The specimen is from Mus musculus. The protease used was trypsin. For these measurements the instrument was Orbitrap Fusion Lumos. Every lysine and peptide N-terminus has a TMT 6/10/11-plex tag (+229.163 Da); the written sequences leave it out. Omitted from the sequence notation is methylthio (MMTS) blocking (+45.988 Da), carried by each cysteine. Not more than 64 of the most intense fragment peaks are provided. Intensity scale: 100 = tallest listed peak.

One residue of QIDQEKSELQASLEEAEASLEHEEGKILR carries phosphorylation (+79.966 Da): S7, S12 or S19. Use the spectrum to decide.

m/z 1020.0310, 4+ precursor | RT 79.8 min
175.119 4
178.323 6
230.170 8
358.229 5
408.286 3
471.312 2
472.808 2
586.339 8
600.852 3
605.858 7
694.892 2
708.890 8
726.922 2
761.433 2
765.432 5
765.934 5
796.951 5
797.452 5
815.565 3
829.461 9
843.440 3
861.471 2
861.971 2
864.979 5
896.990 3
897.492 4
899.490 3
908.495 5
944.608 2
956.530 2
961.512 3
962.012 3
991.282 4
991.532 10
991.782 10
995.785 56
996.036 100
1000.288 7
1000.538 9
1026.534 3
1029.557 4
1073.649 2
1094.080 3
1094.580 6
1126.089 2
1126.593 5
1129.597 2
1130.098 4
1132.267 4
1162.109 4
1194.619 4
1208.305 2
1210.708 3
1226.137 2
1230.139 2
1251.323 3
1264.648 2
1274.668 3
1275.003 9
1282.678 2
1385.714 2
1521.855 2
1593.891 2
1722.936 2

Placement on S19 fits b12²⁺ at 908.495, b14²⁺ at 1029.557 and b15²⁺ at 1094.080; placement on S12 does not. S19 fits b8²⁺ at 708.890, b9²⁺ at 765.432 and b10²⁺ at 829.461; the alternative, S7, fails to. The modification sits at S19, so the peptide is QIDQEKSELQASLEEAEAS(ph)LEHEEGKILR.

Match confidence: 0.99
Interpreted peaks: y1 175.119; y5 815.565; y5²⁺ 408.286; y6 944.608; y6²⁺ 472.808; y7 1073.649; y8 1210.708; y8²⁺ 605.858; y10²⁺ 726.922; b1 358.229; b2 471.312; b3 586.339; b5 843.440; b6²⁺ 600.852; b8²⁺ 708.890; b9²⁺ 765.432; b10²⁺ 829.461; b11²⁺ 864.979; b12²⁺ 908.495; b14²⁺ 1029.557; b15²⁺ 1094.080; b16²⁺ 1129.597; y11-H3PO4 1521.855; y11-H3PO4²⁺ 761.433; y12-H3PO4²⁺ 796.951; y13-H3PO4²⁺ 861.471; y14-H3PO4²⁺ 896.990; y15-H3PO4²⁺ 961.512; y18-H3PO4²⁺ 1126.089; b12-H2O²⁺ 899.490; b13-NH3²⁺ 956.530; cleaved tag 230.170; b9²⁺ iso1 765.934; y12-H3PO4²⁺ iso1 797.452; y13-H3PO4²⁺ iso1 861.971; y14-H3PO4²⁺ iso1 897.492; y15-H3PO4²⁺ iso1 962.012; b15²⁺ iso1 1094.580; y18-H3PO4²⁺ iso1 1126.593; b16²⁺ iso1 1130.098